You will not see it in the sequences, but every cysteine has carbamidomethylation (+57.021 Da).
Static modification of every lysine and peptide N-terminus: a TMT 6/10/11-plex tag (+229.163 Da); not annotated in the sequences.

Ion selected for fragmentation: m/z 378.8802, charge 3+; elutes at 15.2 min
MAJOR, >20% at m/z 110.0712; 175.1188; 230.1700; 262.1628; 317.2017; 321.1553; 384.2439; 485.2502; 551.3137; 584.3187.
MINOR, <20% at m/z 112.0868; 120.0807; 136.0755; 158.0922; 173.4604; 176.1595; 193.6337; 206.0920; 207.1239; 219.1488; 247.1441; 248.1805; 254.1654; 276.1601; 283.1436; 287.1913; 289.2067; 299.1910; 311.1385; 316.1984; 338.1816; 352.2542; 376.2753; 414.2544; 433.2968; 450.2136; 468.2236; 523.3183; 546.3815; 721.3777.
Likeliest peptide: SPHVFYR
ID confidence: 0.99
Modifications: only the fixed ones | Calculated mass: 1133.6185 Da | Precursor error: +0.3 ppm | Share of listed intensity explained: 74% | From protein: Ubiquitin carboxyl-terminal hydrolase 9X (USP9X, Q93008) | Position in protein: 593-599 | Species: Homo sapiens | Observed mass: 1133.619 Da | Residues whose order the peaks leave open: none
Ion assignments:
m/z 110.0712: imm H
m/z 112.0868: imm R-NH3
m/z 120.0807: imm F
m/z 136.0755: imm Y
m/z 158.0922: y1-NH3
m/z 175.1188: y1
m/z 219.1488: VF-CO internal
m/z 230.1700: whole tag
m/z 247.1441: VF internal
m/z 276.1601: b3++
m/z 283.1436: FY-CO internal
m/z 289.2067: a1
m/z 311.1385: FY internal
m/z 317.2017: b1
m/z 321.1553: y2-NH3
m/z 338.1816: y2
m/z 414.2544: b2
m/z 468.2236: y3-NH3
m/z 485.2502: y3
m/z 523.3183: a3
m/z 551.3137: b3
m/z 584.3187: y4
m/z 721.3777: y5

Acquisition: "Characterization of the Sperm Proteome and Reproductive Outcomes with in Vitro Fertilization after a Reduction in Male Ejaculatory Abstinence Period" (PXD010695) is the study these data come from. The sample derives from Homo sapiens. Sample details: material: sperm from semen; clinical group: normal. The protein sample was treated with trypsin for digestion. The instrument was Orbitrap Fusion, and the fragmentation method was HCD.